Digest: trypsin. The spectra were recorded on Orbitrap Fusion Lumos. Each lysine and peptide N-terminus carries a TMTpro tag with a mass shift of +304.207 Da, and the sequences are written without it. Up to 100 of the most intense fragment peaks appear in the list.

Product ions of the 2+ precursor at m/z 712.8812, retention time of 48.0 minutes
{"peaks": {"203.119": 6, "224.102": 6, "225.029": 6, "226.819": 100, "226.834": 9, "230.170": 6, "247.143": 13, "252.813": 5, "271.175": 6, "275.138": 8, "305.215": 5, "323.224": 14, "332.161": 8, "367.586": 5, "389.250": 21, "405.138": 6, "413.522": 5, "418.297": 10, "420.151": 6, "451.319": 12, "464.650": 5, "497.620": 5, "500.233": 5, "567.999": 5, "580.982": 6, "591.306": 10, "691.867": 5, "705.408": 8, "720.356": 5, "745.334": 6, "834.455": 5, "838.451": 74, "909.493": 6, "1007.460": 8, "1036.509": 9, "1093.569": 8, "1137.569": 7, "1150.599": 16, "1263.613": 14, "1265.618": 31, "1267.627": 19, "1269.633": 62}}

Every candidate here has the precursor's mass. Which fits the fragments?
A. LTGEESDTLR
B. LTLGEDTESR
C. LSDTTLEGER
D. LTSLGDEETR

A

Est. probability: 99%
What each peak is: y2-NH3 at 271.175; intact tag at 305.215; y3 at 389.250; b1 at 418.297; y5 at 591.306; b4 at 705.408; y6 at 720.356; b5 at 834.455; y9 at 1007.460; b7 at 1036.509; b8 at 1137.569